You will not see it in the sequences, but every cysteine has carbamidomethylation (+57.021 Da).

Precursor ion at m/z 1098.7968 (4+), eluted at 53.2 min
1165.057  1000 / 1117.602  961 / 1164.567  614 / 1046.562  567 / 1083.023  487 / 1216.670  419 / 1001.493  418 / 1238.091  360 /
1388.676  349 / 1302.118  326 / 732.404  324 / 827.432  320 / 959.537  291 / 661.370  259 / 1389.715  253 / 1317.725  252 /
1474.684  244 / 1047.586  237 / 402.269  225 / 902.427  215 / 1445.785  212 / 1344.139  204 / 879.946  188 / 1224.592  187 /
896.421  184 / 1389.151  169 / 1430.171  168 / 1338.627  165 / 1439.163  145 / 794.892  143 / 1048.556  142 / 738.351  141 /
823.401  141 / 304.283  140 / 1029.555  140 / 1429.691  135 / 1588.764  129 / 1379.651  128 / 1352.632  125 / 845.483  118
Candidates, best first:
1. RVISANADAYYNHLGLNEYYFQTATAQTVASNLACVIAAK | 0.99
PTMs: only the fixed ones | Chemical formula: C195H299N53O61S | Calculated monoisotopic mass: 4391.1645 Da | Precursor error: -1.5 ppm | Intensity explained: 73% | Protein: Glutamate/leucine/phenylalanine/valine dehydrogenase family protein (TGGT1_249390, S7W941) | Taxon: Toxoplasma gondii | Measured neutral mass: 4391.158 Da
Fragment assignments: 402.269 y4 | 661.370 y6 | 732.404 y7 | 738.351 b13(2+) | 794.892 b14(2+) | 823.401 b15(2+) | 827.432 b8 | 845.483 y8 | 879.946 b16(2+) | 959.537 y9 | 1001.493 b18(2+) | 1029.555 y10-NH3 | 1046.562 y10 | 1083.023 b19(2+) | 1117.602 y11 | 1164.567 b20(2+) | 1216.670 y12 | 1224.592 b11 | 1238.091 b21(2+) | 1302.118 b22(2+) | 1317.725 y13 | 1338.627 b12 | 1344.139 b23-NH3(2+) | 1352.632 b23(2+) | 1379.651 y38(3+) | 1429.691 b25-H2O(2+) | 1430.171 b25-NH3(2+) | 1445.785 y14 | 1588.764 b14

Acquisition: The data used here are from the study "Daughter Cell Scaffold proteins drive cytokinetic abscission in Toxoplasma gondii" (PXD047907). The sample material stems from Toxoplasma gondii GT1. Tachyzoite lysates immunoprecipitated with anti-HA (Protein A beads); inputs urea/trypsin digested, IPs digested with iST kit (Trypsin/LysC); nanoLC C18 90 min gradient on Q Exactive HF, DDA top20 HCD. Sample details: material: tachyzoites. The digestion used trypsin.